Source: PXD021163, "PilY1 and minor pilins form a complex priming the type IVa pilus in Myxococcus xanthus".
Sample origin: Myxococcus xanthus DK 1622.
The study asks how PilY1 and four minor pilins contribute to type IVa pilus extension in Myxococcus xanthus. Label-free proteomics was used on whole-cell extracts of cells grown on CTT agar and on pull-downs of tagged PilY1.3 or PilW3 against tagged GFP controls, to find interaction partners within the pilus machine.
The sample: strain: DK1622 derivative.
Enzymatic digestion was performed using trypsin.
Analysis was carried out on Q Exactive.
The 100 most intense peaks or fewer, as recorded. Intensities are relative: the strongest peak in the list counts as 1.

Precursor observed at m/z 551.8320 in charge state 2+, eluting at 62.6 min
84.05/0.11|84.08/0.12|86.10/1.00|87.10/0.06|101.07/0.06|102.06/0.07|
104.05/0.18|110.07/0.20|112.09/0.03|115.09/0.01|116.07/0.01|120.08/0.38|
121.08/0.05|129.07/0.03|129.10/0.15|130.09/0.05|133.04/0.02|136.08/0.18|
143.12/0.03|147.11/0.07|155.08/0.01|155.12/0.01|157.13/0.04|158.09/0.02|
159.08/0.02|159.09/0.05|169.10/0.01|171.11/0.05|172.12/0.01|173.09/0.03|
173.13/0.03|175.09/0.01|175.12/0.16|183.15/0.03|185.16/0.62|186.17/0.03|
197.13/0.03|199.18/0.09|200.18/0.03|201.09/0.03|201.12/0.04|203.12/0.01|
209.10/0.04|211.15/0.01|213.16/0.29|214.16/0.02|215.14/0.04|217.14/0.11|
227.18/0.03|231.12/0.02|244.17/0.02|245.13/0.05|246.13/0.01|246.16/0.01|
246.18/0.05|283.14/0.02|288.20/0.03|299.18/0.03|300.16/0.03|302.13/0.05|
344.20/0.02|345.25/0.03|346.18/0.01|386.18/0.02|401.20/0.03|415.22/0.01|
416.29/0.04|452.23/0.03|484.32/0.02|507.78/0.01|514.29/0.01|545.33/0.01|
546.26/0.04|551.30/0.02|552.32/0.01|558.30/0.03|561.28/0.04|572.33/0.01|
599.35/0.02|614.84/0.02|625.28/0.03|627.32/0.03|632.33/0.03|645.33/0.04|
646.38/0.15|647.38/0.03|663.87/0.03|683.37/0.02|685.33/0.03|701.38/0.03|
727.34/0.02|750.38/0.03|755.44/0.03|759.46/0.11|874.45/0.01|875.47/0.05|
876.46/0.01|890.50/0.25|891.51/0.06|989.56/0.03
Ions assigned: 147.11 y1 +K, 246.18 y2 +V, 345.25 y3 +V, 416.29 y4 +A, 545.33 y5 +E, 646.38 y6 +T, 759.46 y7 +L, 890.50 y8 +M, 213.16 b2 +LV, 344.20 b3 +M, 129.10 y1-H2O, 130.09 y1-NH3, 185.16 a2, 143.12 internal AV-CO, 171.11 internal AV, 173.09 internal EA-CO, 197.13 internal LT-H2O, 201.09 internal EA, 203.12 internal VM-CO, 215.14 internal LT, 217.14 internal ML-CO, 231.12 internal VM, 245.13 internal ML, 300.16 internal EAV, 302.13 internal TEA, 346.18 internal MLT, 401.20 internal TEAV, 415.22 internal LTEA, 84.05 imm E-H2O, 84.08 imm K-NH3, 86.10 imm L/I, 102.06 imm E, 104.05 imm M, 87.10 imm L/I 13C, 172.12 internal AV 13C, 186.17 a2 13C, 214.16 b2 13C, 647.38 y6 13C, 891.51 y8 13C
Peptide call: LVMLTEAVVK
Est. probability: 99%
Modifications: none
Chemical formula: C50H91N11O14S
Monoisotopic mass: 1101.6468 Da
Precursor mass error: +2.4 ppm
Explained intensity: 62%
Measured neutral mass: 1101.649 Da
Order not shown by the fragments: L1-V2